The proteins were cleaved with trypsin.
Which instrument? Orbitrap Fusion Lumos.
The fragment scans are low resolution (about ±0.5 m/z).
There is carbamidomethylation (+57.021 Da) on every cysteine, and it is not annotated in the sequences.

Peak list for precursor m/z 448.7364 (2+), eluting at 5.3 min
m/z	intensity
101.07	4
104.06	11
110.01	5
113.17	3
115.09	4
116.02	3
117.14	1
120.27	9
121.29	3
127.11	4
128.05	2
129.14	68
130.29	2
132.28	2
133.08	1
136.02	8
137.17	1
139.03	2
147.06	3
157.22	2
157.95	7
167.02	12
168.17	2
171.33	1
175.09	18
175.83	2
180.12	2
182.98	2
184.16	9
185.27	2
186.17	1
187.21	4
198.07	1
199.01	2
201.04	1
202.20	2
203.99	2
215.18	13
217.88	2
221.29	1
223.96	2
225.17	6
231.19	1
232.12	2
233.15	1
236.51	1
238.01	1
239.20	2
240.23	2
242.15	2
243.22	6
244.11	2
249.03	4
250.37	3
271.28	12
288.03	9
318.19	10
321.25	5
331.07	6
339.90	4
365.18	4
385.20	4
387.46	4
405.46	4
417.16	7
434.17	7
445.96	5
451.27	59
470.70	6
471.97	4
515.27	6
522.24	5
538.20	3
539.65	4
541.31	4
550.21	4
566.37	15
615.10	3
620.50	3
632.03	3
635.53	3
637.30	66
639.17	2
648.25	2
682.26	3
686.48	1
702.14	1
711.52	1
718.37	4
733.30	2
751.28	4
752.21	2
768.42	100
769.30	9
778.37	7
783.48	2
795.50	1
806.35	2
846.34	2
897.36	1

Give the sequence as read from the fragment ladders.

Neutral precursor mass: 895.458 Da, from m/z 448.7364 at charge 2+.

With water plus a proton (19.018) as the starting point, the y ladder from the C-terminus reads:
y1 175.09: +156.07 = R
y2 288.03: +112.94 = L/I
y3 451.27: +163.24 = Y
y4 566.37: +115.10 = D
y5 637.30: +70.93 = A
y6 768.42: +131.12 = M
The gap from the last y ion to the whole peptide (MH+) is 128.05, which corresponds to K/Q

The matched sequence, KMADYLR, has a theoretical mass of 895.459 Da. Telling L from I or K from Q takes more than these masses.

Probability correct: 99%
Ion assignments:
- 101.07: a1+
- 104.06: Imm-M
- 136.02: Imm-Y
- 175.09: y1+
- 243.22: b2-NH3+
- 271.28: y2-NH3+
- 288.03: y2+
- 331.07: b3+
- 434.17: y3-NH3+
- 451.27: y3+
- 566.37: y4+
- 637.30: y5+
- 751.28: y6-NH3+
- 752.21: y6-NH3+ isotope
- 768.42: y6+
- 769.30: y6+ isotope